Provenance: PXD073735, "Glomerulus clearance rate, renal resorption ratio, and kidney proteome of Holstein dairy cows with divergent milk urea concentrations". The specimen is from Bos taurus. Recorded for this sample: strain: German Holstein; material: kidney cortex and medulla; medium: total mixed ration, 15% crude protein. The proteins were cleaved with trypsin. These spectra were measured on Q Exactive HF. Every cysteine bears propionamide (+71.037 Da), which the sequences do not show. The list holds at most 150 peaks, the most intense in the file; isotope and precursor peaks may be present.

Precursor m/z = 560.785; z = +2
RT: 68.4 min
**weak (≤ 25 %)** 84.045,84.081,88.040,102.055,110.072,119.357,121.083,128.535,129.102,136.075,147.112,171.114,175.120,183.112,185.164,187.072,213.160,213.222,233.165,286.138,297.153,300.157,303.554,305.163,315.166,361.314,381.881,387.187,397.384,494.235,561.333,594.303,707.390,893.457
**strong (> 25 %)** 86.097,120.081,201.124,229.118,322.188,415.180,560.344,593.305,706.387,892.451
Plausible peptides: {"DLGEIVGDFR": 0.99}
Elemental formula: C49H77N13O17 | Calculated mass: 1119.5560 Da | Matched intensity: 80% | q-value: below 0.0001 | Protein match: Mitochondrial enolase superfamily member 1 (ENOSF1, Q2KIA9) | Location: 80-89 | Taxon: Bos taurus | Observed mass: 1119.555 Da | Order taken from the database: D1-L2, G7-D8
Fragment matches:
175.12: y1
322.19: y2
494.24: y4
593.31: y5
297.15: y5^2
706.39: y6
892.45: y8
229.12: b2
286.14: b3
415.18: b4
305.16: y2-NH3
88.04: a1
201.12: a2
387.19: a4
171.11: int. LG
185.16: int. IV-CO
187.07: int. GE
213.16: int. IV
300.16: int. LGE
84.05: imm(E-H2O)
86.10: imm(L/I)
102.06: imm(E)
120.08: imm(F)
121.08: imm(F) M+1
594.30: y5 M+1
707.39: y6 M+1
893.46: y8 M+1